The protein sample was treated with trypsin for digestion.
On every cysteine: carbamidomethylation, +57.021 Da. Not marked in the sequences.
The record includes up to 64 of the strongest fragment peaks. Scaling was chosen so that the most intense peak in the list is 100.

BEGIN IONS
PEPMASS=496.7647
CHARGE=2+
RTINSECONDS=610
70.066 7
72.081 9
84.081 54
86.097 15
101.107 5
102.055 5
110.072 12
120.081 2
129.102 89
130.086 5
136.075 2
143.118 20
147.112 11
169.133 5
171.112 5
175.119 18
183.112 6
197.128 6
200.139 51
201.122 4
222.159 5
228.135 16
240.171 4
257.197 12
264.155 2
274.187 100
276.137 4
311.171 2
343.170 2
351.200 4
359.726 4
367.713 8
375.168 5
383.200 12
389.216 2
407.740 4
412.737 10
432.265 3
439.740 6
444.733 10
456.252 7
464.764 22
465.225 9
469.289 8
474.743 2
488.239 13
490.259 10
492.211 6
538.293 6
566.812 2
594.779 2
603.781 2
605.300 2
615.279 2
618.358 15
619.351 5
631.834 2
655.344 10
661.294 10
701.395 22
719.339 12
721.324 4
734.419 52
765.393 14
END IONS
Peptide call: NIM(ox)KTDVR - 0.99
Modified residues: oxidation on M3; Molecular formula: C40H73N13O14S; Explained intensity: 53%; Cleavages seen: 7 of 7; Precursor neutral mass: 991.515 Da
Peak annotations: y2+ at 274.19, immonium K-NH3 at 84.08, a2+ at 200.14, y6-CH4SO+ at 701.40, prec-CH4SO++ at 464.76, y1+ at 175.12, b2+ at 228.14, y5+ at 618.36, immonium L/I at 86.10, y6+ at 765.39, y6++ at 383.20, b6+ at 719.34, y4+ at 490.26, b6-CH4SO+ at 655.34, immonium V at 72.08, internal M(ox)KTD at 492.21, y7++ at 439.74, b3+ at 375.17, immonium K at 101.11, y6-CH4SO++ at 351.20, y7-CH4SO++ at 407.74, y3+ at 389.22, b3-CH4SO+ at 311.17